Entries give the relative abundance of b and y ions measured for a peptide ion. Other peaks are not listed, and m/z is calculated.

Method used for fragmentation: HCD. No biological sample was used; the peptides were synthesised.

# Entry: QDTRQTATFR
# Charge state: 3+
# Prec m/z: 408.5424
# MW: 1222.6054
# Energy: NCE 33
423.235 100 (y3)
490.767 78 (y8(2+))
175.119 76 (y1)
494.272 59 (y4)
322.187 40 (y2)
548.281 35 (y9(2+))
595.320 21 (y5)
501.242 20 (b4)
723.378 9 (y6)
440.243 7 (y7(2+))
244.093 4 (b2)
END

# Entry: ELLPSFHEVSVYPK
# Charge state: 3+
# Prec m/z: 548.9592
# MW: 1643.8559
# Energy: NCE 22
645.330 100 (y11(2+))
701.872 15 (y12(2+))
243.134 9 (b2)
596.803 9 (y10(2+))
244.166 3 (y2)
356.218 2 (b3)
553.287 2 (y9(2+))
593.329 2 (y5)
479.753 1 (y8(2+))
END

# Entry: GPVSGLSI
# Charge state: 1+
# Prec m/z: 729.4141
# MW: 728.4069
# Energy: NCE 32
341.182 100 (b4)
155.081 96 (b2)
511.287 92 (b6)
219.134 89 (y2)
254.150 68 (b3)
598.320 61 (b7)
398.203 39 (b5)
476.271 31 (y5)
132.102 20 (y1)
END

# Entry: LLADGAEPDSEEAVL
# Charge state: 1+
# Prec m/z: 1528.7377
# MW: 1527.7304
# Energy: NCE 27
859.404 100 (y8)
1397.643 48 (b14)
1298.575 38 (b13)
670.341 30 (b7)
1227.538 24 (b12)
1098.495 19 (b11)
882.420 11 (b9)
988.447 10 (y9)
969.452 9 (b10)
1302.570 9 (y13)
1116.505 6 (y11)
541.298 5 (b6)
413.239 3 (b4)
1231.532 3 (y12)
767.393 2 (b8)
470.261 1 (b5)
END

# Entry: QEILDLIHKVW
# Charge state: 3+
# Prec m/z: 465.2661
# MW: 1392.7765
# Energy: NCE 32
569.319 100 (y4)
512.303 65 (y8(2+))
455.761 48 (y7(2+))
205.097 44 (y1)
432.261 35 (y3)
398.247 26 (y6(2+))
682.404 25 (y5)
285.163 24 (y4(2+))
910.515 24 (y7)
568.845 16 (y9(2+))
341.705 15 (y5(2+))
258.108 10 (b2)
304.166 10 (y2)
795.488 10 (y6)
595.351 8 (b10(2+))
599.304 7 (b5)
1023.599 6 (y8)
371.193 3 (b3)
712.388 3 (b6)
END

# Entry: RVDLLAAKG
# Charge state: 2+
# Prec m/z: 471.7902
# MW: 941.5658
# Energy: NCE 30
739.446 100 (b7)
668.409 60 (b6)
204.134 51 (y2)
597.372 26 (b5)
275.171 16 (y3)
371.204 15 (b3)
484.288 13 (b4)
346.208 7 (y4)
334.708 6 (b6(2+))
299.190 3 (b5(2+))
572.377 3 (y6)
434.274 2 (b8(2+))
END

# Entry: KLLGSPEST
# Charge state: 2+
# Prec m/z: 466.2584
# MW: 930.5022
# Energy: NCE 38
120.066 100 (y1)
499.324 72 (b5)
207.098 53 (y2)
725.419 25 (b7)
355.270 22 (b3)
433.193 17 (y4)
242.186 10 (b2)
412.292 8 (b4)
596.377 6 (b6)
812.451 3 (b8)
336.140 1 (y3)
END

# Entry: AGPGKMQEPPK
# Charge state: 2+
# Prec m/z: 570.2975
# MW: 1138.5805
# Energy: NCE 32
506.268 100 (y9(2+))
341.218 90 (y3)
534.779 50 (y10(2+))
799.377 42 (b8)
244.166 31 (y2)
729.360 24 (y6)
914.476 15 (y8)
542.276 8 (b6)
857.455 8 (y7)
896.429 7 (b9)
1011.529 6 (y9)
283.140 5 (b4)
448.718 5 (b9(2+))
457.742 5 (y8(2+))
670.334 5 (b7)
411.235 4 (b5)
470.261 4 (y4)
598.320 4 (y5)
129.066 3 (b2)
147.113 3 (y1)
429.231 3 (y7(2+))
226.119 2 (b3)
400.192 2 (b8(2+))
END

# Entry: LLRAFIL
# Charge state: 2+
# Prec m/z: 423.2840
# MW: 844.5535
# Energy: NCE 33
601.382 100 (b5)
132.102 37 (y1)
714.466 35 (b6)
454.314 13 (b4)
619.393 11 (y5)
383.277 10 (b3)
732.477 9 (y6)
245.186 4 (y2)
227.175 3 (b2)
301.195 2 (b5(2+))
END

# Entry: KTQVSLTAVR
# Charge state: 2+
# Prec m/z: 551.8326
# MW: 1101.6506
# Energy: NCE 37
646.388 100 (y6)
974.563 96 (y9)
873.515 84 (y8)
745.457 66 (y7)
175.119 29 (y1)
446.272 20 (y4)
559.356 17 (y5)
230.150 9 (b2)
345.224 8 (y3)
274.187 4 (y2)
358.208 4 (b3)
457.277 3 (b4)
829.478 3 (b8)
657.393 1 (b6)
END